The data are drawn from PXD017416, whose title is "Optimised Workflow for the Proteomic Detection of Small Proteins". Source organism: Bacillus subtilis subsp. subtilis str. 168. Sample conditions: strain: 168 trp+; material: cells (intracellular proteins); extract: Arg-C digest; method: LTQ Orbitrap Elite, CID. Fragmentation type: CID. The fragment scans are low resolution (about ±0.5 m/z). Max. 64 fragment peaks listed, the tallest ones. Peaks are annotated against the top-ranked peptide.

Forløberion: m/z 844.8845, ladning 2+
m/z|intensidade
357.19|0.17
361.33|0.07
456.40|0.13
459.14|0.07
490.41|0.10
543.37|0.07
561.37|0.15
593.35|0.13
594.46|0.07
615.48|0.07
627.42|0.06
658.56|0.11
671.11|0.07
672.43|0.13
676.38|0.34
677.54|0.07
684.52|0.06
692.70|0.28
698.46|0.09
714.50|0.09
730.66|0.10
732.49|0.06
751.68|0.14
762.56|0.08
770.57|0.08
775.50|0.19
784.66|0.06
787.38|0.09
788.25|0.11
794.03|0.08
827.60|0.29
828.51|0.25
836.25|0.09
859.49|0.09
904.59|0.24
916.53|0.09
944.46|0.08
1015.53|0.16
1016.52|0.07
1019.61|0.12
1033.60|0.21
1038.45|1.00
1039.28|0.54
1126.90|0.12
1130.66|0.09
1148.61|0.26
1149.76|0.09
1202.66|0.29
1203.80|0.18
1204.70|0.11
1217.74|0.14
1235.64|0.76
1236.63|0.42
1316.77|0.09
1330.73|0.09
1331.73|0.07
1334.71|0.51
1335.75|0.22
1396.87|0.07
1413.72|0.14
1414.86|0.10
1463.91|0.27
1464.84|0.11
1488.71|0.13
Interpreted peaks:
y6 762.56
y10 1202.66
y11 1316.77
b13 1413.72
b10-NH3 1038.45
b13-NH3 1396.87
a5 459.14
p-H2O++ 836.25
b10-NH3 isotope 1039.28
y10 isotope 1203.80
b13 isotope 1414.86
Proposed peptides:
1) ADVSNPEDVQNMIKE | 0.30
Observed mass: 1687.754 Da